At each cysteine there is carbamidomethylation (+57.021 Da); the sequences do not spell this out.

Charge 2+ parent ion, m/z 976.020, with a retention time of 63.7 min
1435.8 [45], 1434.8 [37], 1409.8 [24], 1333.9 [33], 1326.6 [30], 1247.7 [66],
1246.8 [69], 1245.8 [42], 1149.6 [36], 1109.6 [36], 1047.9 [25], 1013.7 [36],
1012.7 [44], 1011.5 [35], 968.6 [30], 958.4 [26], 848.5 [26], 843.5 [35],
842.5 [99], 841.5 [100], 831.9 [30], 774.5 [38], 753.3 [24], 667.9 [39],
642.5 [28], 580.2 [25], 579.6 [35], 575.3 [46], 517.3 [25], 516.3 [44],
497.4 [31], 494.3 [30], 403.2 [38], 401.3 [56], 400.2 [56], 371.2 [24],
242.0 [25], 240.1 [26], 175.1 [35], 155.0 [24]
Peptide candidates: {"GTPQTPKDDPAITLLNNR": "toss-up, 55%", "anything else": "toss-up, 45%"}
Peak assignments:
mz,ion
175.1,y1
403.2,y3
516.3,y4
831.9,b16++
843.5,y7
848.5,y15++
1011.5,y9
1435.8,b14

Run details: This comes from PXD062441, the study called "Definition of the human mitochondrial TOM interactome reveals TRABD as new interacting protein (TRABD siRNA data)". The sample analysed here came from Homo sapiens. Sample conditions: strain: HEK293 Flp-In T-REx; material: whole cell lysate; medium: SILAC DMEM high glucose with 10% dialyzed FBS; time: 72 h after siRNA transfection; silac mix: TRABD siRNA versus non-targeting siRNA. The proteins were cleaved with trypsin. Measured on Orbitrap Ascend (HCD). Low-resolution MS/MS; allow 0.5 m/z on fragment masses.